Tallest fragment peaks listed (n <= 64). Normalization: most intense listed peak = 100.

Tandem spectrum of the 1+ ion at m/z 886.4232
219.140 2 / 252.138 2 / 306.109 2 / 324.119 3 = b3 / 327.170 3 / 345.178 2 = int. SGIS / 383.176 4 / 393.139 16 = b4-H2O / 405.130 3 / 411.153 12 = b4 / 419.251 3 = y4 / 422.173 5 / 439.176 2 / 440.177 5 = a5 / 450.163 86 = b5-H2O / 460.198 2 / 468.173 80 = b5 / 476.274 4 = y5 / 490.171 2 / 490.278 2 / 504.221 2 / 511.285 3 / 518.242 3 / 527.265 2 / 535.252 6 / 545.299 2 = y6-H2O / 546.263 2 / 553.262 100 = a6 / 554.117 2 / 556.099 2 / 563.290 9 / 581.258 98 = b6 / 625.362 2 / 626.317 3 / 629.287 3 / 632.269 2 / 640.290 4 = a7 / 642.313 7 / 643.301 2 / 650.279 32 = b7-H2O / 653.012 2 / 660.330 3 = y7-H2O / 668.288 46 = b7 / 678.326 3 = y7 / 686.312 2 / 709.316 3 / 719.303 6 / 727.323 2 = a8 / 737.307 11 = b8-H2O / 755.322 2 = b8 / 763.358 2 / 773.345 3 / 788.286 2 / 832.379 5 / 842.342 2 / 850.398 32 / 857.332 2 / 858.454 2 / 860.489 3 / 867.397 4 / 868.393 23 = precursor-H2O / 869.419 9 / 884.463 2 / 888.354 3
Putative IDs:
1. (-17.03)-QPDSGISSI, very strong, 99%
Formula: C37H59N9O16 | Precursor mass error: +9.0 ppm | Explained intensity: 77% | Bonds covered: 7 of 8 | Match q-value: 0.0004 | Measured neutral mass: 885.416 Da | Residues the ladder does not order: Q1-P2

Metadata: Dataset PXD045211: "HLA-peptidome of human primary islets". The sample was sourced from Homo sapiens. The experiment did not involve protease digestion of the sample. The peptides were measured on timsTOF SCP.